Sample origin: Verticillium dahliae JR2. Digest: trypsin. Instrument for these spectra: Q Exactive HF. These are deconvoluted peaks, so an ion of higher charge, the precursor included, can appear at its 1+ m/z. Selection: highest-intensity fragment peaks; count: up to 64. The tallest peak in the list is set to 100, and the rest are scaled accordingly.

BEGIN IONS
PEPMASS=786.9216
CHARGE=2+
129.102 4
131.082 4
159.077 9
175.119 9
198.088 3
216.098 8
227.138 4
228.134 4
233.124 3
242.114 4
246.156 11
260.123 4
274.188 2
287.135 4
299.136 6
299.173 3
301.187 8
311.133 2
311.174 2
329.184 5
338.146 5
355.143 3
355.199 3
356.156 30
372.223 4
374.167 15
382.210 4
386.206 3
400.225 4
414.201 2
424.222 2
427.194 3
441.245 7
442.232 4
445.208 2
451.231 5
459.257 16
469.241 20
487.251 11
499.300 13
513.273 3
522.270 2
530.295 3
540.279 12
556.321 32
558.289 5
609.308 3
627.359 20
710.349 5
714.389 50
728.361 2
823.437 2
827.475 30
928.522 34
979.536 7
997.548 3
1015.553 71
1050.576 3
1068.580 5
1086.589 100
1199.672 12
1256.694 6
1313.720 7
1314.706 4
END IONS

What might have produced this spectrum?
SATGGIASTLSAGPGVAR (confidence 0.99)

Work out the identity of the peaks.
131.082 a(2), 159.077 b(2), 175.119 y(1), 198.088 int. TGG-H2O, 216.098 int. TGG, 228.134 int. GGI, 242.114 b(3)-H2O, 246.156 y(2), 260.123 b(3), 287.135 int. ATGG, 299.136 b(4)-H2O, 299.173 int. GGIA, 311.174 int. GPGV, 329.184 int. TGGI, 356.156 b(5)-H2O, 374.167 b(5), 459.257 a(6), 469.241 b(6)-H2O, 487.251 b(6), 499.300 y(5), 530.295 a(7), 540.279 b(7)-H2O, 556.321 y(6), 558.289 b(7), 627.359 y(7), 714.389 y(8), 728.361 b(9)-H2O, 827.475 y(9), 928.522 y(10), 997.548 y(11)-H2O, 1015.553 y(11), 1068.580 y(12)-H2O, 1086.589 y(12), 1199.672 y(13), 1256.694 y(14), 1313.720 y(15)